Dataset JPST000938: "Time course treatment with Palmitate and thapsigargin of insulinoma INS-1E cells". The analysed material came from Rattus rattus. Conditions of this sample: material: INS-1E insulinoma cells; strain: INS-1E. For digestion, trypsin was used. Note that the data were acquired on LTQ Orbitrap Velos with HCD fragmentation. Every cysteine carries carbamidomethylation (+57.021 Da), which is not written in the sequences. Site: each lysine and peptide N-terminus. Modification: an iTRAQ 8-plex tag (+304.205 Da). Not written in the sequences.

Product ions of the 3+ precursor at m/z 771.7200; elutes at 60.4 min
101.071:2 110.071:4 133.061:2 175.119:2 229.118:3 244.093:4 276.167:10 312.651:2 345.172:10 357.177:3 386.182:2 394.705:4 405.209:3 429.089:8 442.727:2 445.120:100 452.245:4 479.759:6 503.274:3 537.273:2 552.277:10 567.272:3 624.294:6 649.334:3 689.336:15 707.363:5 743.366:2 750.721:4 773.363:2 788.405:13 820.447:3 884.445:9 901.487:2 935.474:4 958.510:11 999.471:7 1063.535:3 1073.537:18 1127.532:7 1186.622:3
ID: M[Oxidation]N[Deamidated]GFIDQIDGIVHFETR
Match probability: 0.99
Modified residues: oxidation on M1 and deamidation on N2
Theoretical neutral mass: 2312.1414 Da
Precursor mass error: -1.4 ppm
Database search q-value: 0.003
Protein match: COP9 signalosome complex subunit 4 (Cops4, Q68FS2)
Residues: 348-364
Measured neutral mass: 2312.138 Da
Peak assignments:
m/z 101.071: immonium Q
m/z 110.071: immonium H
m/z 175.119: y1
m/z 229.118: int ID
m/z 244.093: int DQ
m/z 276.167: y2
m/z 345.172: y5 2+
m/z 357.177: int IDQ
m/z 394.705: y6 2+
m/z 405.209: y3
m/z 452.245: b1
m/z 479.759: y8 2+
m/z 503.274: b2-CH4SO
m/z 537.273: y9 2+
m/z 552.277: y4
m/z 567.272: b2
m/z 624.294: b3
m/z 649.334: y11-NH3 2+
m/z 689.336: y5
m/z 707.363: b4-CH4SO
m/z 788.405: y6
m/z 820.447: b5-CH4SO
m/z 884.445: b5
m/z 901.487: y7
m/z 935.474: b6-CH4SO
m/z 958.510: y8
m/z 999.471: b6
m/z 1063.535: b7-CH4SO
m/z 1073.537: y9
m/z 1127.532: b7
m/z 1186.622: y10